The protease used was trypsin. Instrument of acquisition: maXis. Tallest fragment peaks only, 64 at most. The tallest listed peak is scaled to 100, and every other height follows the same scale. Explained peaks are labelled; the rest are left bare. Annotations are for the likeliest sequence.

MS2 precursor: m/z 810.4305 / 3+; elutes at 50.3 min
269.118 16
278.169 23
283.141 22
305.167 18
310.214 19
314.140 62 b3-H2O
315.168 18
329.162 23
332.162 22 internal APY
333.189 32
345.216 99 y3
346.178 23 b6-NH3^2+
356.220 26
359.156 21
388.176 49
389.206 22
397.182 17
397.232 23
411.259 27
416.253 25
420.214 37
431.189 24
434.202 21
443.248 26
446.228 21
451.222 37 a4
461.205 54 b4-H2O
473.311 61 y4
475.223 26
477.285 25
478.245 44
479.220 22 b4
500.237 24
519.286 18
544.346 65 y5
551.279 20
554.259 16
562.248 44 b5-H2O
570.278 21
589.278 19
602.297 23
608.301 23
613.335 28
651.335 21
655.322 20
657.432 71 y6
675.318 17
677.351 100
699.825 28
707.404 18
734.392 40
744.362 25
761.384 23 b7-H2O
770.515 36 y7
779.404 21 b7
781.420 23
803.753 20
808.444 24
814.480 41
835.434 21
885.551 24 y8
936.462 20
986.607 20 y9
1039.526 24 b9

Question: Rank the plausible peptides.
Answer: ETTFTKAPYQEFTDILAKPTK
Certainty: very strong

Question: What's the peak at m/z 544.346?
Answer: The annotation at m/z 544.346 is y5, which stands for the last 5 residues (AKPTK), charge 1+.

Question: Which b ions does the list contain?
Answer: b4, b7 and b9.

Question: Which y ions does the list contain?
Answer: y3, y4, y5, y6, y7, y8 and y9.

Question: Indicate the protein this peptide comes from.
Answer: Predicted protein (F2D448), residues 245 to 265; it is shared, with other genes numbering 1.